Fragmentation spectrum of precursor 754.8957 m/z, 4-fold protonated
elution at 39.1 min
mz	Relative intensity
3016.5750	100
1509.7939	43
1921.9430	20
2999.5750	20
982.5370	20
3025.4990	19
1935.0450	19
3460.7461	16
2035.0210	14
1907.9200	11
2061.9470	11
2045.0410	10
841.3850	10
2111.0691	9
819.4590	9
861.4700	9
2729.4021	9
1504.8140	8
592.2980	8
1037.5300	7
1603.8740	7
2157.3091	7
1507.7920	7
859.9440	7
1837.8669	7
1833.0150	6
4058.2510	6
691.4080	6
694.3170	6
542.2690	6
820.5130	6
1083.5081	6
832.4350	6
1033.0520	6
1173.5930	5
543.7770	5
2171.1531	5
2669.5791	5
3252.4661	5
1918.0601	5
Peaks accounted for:
- 691.41: y5
- 819.46: y6 +Q
- 982.54: y7 +Y
- 832.44: y13++
- 1935.05: y16 +TLG
- 694.32: b6
- 841.39: b7 +F
- 592.30: b10++ +LQT
- 1921.94: b17
- 2035.02: b18 +I
- 1509.79: y12-NH3
- 1918.06: y16-NH3
Plausible peptides:
  YRTDTGFLQTLGHNLFGIYQK(cam)YPVK [35%]
Precursor neutral mass: 3015.554 Da

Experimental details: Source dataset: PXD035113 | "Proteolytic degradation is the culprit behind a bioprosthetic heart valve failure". Sampled organism(s): Homo sapiens. Cleaved with trypsin. Acquisition was done on maXis.